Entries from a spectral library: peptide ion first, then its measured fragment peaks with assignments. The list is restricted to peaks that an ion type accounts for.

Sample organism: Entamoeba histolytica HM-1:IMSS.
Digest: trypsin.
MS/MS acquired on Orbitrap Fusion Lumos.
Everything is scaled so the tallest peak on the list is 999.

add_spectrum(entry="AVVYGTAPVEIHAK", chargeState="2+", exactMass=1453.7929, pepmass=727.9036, mz=np.array([171.113, 201.123, 218.150, 270.181, 304.130, 322.141, 326.172, 355.210, 393.177, 397.233, 468.293, 597.332, 647.348, 793.456, 864.495, 965.542, 1004.554, 1022.562, 1167.613, 1185.626, 1284.704]), intensity=np.array([999, 124, 77, 472, 104, 92, 100, 307, 85, 81, 195, 113, 133, 948, 249, 188, 113, 654, 97, 539, 120]), ann=["b2", "y2-NH3", "y2", "b3", "YGT-H2O internal", "YGT internal", "PVE internal", "y3", "YGTA internal", "y7^2", "y4", "y5", "PVEIHA internal", "y7", "y8", "y9", "y10-H2O", "y10", "y11-H2O", "y11", "y12"])
Probability correct: 0.99

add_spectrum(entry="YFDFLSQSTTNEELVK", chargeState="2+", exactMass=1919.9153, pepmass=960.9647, mz=np.array([201.123, 216.098, 233.165, 235.108, 244.093, 246.181, 261.160, 263.103, 283.144, 311.139, 359.265, 373.136, 376.187, 410.171, 426.166, 488.308, 523.255, 545.239, 573.233, 617.351, 658.325, 686.320, 731.391, 832.440, 933.487, 1020.520, 1130.566, 1131.556, 1148.578, 1217.598, 1218.596, 1235.613, 1330.683, 1331.679, 1348.695, 1495.763, 1610.793, 1611.791]), intensity=np.array([38, 55, 100, 143, 37, 111, 102, 283, 576, 313, 83, 52, 161, 240, 999, 141, 69, 252, 95, 79, 72, 49, 107, 123, 217, 479, 33, 148, 217, 67, 97, 792, 36, 43, 257, 95, 101, 110]), ann=["LS internal", "SQ internal", "FL-CO internal", "FD-CO internal", "NE internal", "y2", "FL internal", "FD internal", "a2", "b2", "y3", "NEE internal", "DFL internal", "FDF internal", "b3", "y4", "FDFL internal", "a4", "b4", "y5", "a5", "b5", "y6", "y7", "y8", "y9", "y10-H2O", "y10-NH3", "y10", "y11-H2O", "y11-H2O 13C", "y11", "y12-H2O", "y12-NH3", "y12", "y13", "y14", "y14 13C"])
Probability correct: 0.99

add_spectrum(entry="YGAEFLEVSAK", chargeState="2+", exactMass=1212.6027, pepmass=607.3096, mz=np.array([129.066, 129.102, 130.086, 136.076, 147.113, 173.092, 193.097, 200.140, 201.087, 201.124, 218.150, 221.092, 229.118, 233.165, 243.134, 249.123, 258.109, 261.160, 277.118, 292.129, 305.182, 348.155, 390.203, 393.177, 404.250, 405.177, 421.171, 515.283, 519.247, 533.293, 598.797, 646.377, 793.444, 904.475, 922.487, 993.525, 1032.536, 1050.546]), intensity=np.array([48, 105, 54, 999, 89, 52, 118, 21, 94, 65, 46, 477, 31, 31, 49, 17, 56, 35, 31, 156, 161, 34, 51, 33, 147, 20, 32, 24, 18, 138, 19, 178, 293, 49, 162, 121, 17, 263]), ann=["GA internal", "y1-H2O", "y1-NH3", "imm. Y", "y1", "AE-CO internal", "a2", "y2-H2O", "AE internal", "y2-NH3", "y2", "b2", "EV internal", "FL-CO internal", "LE internal", "EF-CO internal", "GAE internal", "FL internal", "EF internal", "b3", "y3", "AEF internal", "EFL internal", "a4", "y4", "GAEF internal", "b4", "y5-H2O", "EFLE internal", "y5", "precursor-NH3^2", "y6", "y7", "y8-H2O", "y8", "y9", "y10-H2O", "y10"])
Probability correct: 0.99

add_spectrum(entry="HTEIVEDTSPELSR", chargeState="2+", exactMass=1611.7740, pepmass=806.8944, mz=np.array([158.092, 175.119, 203.102, 211.119, 221.103, 231.098, 239.114, 245.125, 262.151, 344.182, 350.146, 368.156, 375.235, 453.246, 463.229, 481.241, 552.313, 562.299, 580.309, 584.304, 601.329, 688.361, 691.339, 709.348, 789.410, 797.888, 824.376, 904.436, 925.427, 994.448, 1012.460, 1015.469, 1033.478, 1132.546, 1245.631, 1356.667, 1374.673, 1457.708, 1475.721]), intensity=np.array([25, 152, 30, 119, 68, 103, 791, 27, 48, 87, 78, 285, 104, 135, 93, 295, 36, 72, 150, 46, 135, 105, 36, 66, 518, 999, 77, 356, 41, 43, 44, 48, 629, 696, 416, 106, 736, 70, 565]), ann=["y1-NH3", "y1", "TE-CO internal", "a2", "b2-H2O", "TE internal", "b2", "y2-NH3", "y2", "TEI internal", "b3-H2O", "b3", "y3", "a4", "b4-H2O", "b4", "a5", "b5-H2O", "b5", "y5-NH3", "y5", "y6", "b6-H2O", "b6", "y7", "precursor-H2O^2", "b7", "y8", "b8", "b9-H2O", "b9", "y9-H2O", "y9", "y10", "y11", "y12-H2O", "y12", "y13-H2O", "y13"])
Probability correct: 0.99

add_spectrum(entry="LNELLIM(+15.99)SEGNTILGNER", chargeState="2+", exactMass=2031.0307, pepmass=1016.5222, mz=np.array([175.119, 199.180, 200.140, 211.108, 215.139, 227.175, 228.135, 243.135, 244.093, 261.126, 304.162, 329.183, 339.166, 340.151, 356.219, 357.177, 374.210, 418.205, 442.266, 453.235, 470.261, 475.226, 555.349, 566.318, 583.345, 588.310, 696.429, 701.396, 802.435, 916.480, 973.505, 1102.547, 1171.569, 1172.561, 1189.580, 1272.619, 1318.604, 1319.603, 1336.615, 1385.703, 1449.698, 1498.786, 1562.784]), intensity=np.array([190, 96, 54, 115, 86, 156, 468, 124, 188, 58, 82, 64, 95, 144, 91, 999, 53, 63, 76, 242, 659, 453, 140, 117, 307, 376, 87, 125, 95, 72, 420, 229, 67, 90, 747, 580, 60, 64, 639, 510, 452, 274, 244]), ann=["y1", "LL-CO internal", "a2", "b2-NH3", "TI internal", "LL internal", "b2", "EL internal", "NE internal", "IM(+15.99) internal", "y2", "a3", "b3-H2O", "b3-NH3", "ELL internal", "b3", "LIM(+15.99) internal", "y3", "a4", "b4-NH3", "b4", "y4", "a5", "b5-NH3", "b5", "y5", "b6", "y6", "y7", "y8", "y9", "y10", "y11-H2O", "y11-NH3", "y11", "y12-CH4SO", "y12-H2O", "y12-H2O 13C", "y12", "y13-CH4SO", "y13", "y14-CH4SO", "y14"])
Probability correct: 0.99

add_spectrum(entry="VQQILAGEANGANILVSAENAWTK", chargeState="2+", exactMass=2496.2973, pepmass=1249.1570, mz=np.array([211.108, 214.155, 228.134, 242.150, 248.160, 257.124, 339.166, 341.218, 355.234, 356.193, 370.208, 426.271, 434.240, 441.281, 452.250, 469.277, 483.293, 505.277, 565.334, 582.361, 619.319, 653.397, 748.362, 819.398, 839.462, 906.430, 910.501, 1005.498, 1118.582, 1231.668, 1345.708, 1416.746, 1473.768, 1570.787, 1587.811, 1658.848, 1787.889, 1827.891, 1844.912, 1898.930, 1915.950, 2012.010, 2029.033]), intensity=np.array([97, 155, 542, 191, 131, 245, 78, 49, 117, 999, 135, 53, 234, 103, 67, 463, 90, 106, 56, 154, 194, 138, 189, 200, 102, 839, 54, 365, 428, 121, 200, 79, 265, 53, 252, 290, 92, 119, 506, 90, 399, 56, 241]), ann=["b2-NH3", "QI-CO internal", "b2", "QI internal", "y2", "QQ internal", "b3-NH3", "NIL internal", "QIL internal", "b3", "QQI internal", "QILA internal", "y3", "a4", "b4-NH3", "b4", "QQIL internal", "y4", "b5-NH3", "b5", "y5", "b6", "y6", "y7", "b8", "y8", "b9", "y9", "y10", "y11", "y12", "y13", "y14", "y15-NH3", "y15", "y16", "y17", "y18-NH3", "y18", "y19-NH3", "y19", "y20-NH3", "y20"])
Probability correct: 0.99